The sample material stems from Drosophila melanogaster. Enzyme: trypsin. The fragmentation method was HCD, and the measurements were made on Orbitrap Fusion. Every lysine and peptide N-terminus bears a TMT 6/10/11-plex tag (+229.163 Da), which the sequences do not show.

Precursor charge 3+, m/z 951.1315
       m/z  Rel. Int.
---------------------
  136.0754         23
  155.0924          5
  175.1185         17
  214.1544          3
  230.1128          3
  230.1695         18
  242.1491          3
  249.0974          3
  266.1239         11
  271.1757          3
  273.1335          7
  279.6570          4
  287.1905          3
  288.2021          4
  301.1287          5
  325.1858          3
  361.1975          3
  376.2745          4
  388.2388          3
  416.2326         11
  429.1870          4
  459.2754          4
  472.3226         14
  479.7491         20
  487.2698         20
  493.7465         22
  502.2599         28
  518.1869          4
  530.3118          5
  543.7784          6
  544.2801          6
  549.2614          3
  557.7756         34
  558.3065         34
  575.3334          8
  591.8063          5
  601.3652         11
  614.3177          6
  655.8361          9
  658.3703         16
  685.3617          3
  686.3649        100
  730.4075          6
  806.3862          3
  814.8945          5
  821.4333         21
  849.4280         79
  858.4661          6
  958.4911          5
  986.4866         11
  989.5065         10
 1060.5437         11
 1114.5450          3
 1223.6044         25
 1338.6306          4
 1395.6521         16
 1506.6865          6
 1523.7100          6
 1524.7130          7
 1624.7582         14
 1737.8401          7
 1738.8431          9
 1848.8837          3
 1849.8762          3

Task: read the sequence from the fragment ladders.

Precursor record: m/z 951.1315 | charge 3+ | neutral mass 2850.373 Da.

y series from the C-terminal end, starting value H2O + H+ (19.018):
y1 175.1185: +156.1007 = R
y2 288.2021: +113.0836 = L/I
y4 472.3226: +184.1205 = perhaps A + L/I (order unknown)
y5 601.3652: +129.0426 = E
y6 730.4075: +129.0423 = E
y7 858.4661: +128.0586 = Q
y8 989.5065: +131.0404 = M
y9 1060.5437: +71.0372 = A
y10 1223.6044: +163.0607 = Y
y11 1338.6306: +115.0262 = D
y12 1395.6521: +57.0215 = G
y13 1523.7100: +128.0579 = Q
y14 1624.7582: +101.0482 = T
y15 1737.8401: +113.0819 = L/I
From the final y ion to the whole peptide (MH+): 1113.54 = a gap, left open

The b series goes from the N-terminus, and its starting value is a proton (1.007):
b1 287.1905: +286.1832 = G with the terminal +229.16
b2 416.2326: +129.0421 = E
b3 487.2698: +71.0372 = A
b4 558.3065: +71.0367 = A
b5 686.3649: +128.0584 = Q
b6 849.4280: +163.0631 = Y
b7 986.4866: +137.0586 = H
b8 1114.5450: +128.0584 = Q

Together the steps give GEAAQYHQLTQGDYAMQEE<gap 184.1205>LR, with each open stretch written as its mass. Leu and Ile weigh the same, so both are written L.

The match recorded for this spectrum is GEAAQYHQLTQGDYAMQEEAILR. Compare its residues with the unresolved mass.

- AI: calculated 184.121, observed 184.1205
Calculated mass 2850.381 Da; observed 2850.373 Da.

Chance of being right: 0.99
Explained peaks: {"immonium Y": 136.0754, "y1": 175.1185, "internal QL-CO": 214.1544, "internal TQ": 230.1128, "intact tag": 230.1695, "internal QL": 242.1491, "internal HQ": 266.1239, "y2-NH3": 271.1757, "internal YH-CO": 273.1335, "b1": 287.1905, "y2": 288.2021, "internal YH": 301.1287, "a2": 388.2388, "b2": 416.2326, "internal QYH": 429.1870, "a3": 459.2754, "y4": 472.3226, "b3": 487.2698, "b7^2": 493.7465, "internal MQEE": 518.1869, "a4": 530.3118, "b8-NH3^2": 549.2614, "b8^2": 557.7756, "b4": 558.3065, "y5": 601.3652, "b9^2": 614.3177, "b10-H2O^2": 655.8361, "a5": 658.3703, "b5": 686.3649, "y6": 730.4075, "b13-NH3^2": 806.3862, "b13^2": 814.8945, "a6": 821.4333, "b6": 849.4280, "y7": 858.4661, "a7": 958.4911, "b7": 986.4866, "y8": 989.5065, "y9": 1060.5437, "b8": 1114.5450, "y10": 1223.6044, "y11": 1338.6306, "y12": 1395.6521, "y13-NH3": 1506.6865, "y13": 1523.7100, "y13+i": 1524.7130, "y14": 1624.7582, "y15": 1737.8401, "y15+i": 1738.8431, "y16-NH3": 1848.8837, "y16-NH3+i": 1849.8762}